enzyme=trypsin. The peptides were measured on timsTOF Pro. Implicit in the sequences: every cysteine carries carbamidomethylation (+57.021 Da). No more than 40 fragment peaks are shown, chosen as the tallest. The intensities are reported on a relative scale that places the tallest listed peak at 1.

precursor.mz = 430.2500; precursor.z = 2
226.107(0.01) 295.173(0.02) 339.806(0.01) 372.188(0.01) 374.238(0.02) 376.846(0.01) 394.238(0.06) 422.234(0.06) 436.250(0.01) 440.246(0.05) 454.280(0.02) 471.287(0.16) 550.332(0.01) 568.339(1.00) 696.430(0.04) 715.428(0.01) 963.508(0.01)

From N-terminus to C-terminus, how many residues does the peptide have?
Number of residues: 7.

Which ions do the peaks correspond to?
y3 = 374.238, y4 = 471.287, y5 = 568.339, y6 = 696.430, b3-NH3 = 372.188

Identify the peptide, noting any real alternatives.
YKPPQVK
Confidence: 99%
Alternative assignments: none in contention

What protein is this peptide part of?
Uncharacterized protein (PDIGIT_LOCUS13216, A0A9W4UTH9), residues 52 to 58.

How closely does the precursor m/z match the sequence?
Compared with the calculated m/z (430.2554), the error amounts to -12.7 ppm.